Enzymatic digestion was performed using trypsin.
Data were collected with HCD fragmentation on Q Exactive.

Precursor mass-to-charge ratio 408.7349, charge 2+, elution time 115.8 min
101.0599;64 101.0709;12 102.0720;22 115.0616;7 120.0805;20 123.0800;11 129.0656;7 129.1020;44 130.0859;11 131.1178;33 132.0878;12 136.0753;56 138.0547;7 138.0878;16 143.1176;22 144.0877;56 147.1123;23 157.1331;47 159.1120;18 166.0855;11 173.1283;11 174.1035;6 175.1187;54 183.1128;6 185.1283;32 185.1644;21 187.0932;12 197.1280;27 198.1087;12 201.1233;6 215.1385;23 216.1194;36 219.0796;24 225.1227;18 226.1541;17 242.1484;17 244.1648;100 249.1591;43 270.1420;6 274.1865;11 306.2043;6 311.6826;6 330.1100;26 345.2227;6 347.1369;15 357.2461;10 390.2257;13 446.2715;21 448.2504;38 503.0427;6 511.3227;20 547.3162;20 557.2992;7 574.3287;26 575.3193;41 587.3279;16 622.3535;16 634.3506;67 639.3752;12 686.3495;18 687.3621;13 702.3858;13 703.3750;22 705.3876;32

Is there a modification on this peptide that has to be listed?
Yes. On the peptide: oxidation on M4.

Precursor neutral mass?
Neutral mass = 2 × (m/z − 1.00728) = 815.455 Da.

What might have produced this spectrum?
1) IQAM(+15.99)IPK - 99%

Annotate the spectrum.
imm. Q 101.07
y1-H2O 129.10
y1-NH3 130.09
y1 147.11
b2-NH3 225.12
y2-H2O 226.15
b2 242.15
y2 244.16
y3 357.25
y5-CH4SO 511.32
y5 575.32
y6-CH4SO 639.38
y6-NH3 686.35
y6 703.38

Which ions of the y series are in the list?
y1, y2, y3, y5 and y6.

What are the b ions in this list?
b2.

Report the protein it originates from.
Pulmonary surfactant-associated protein B (SFTPB, P07988, Homo sapiens), residues 218 to 224.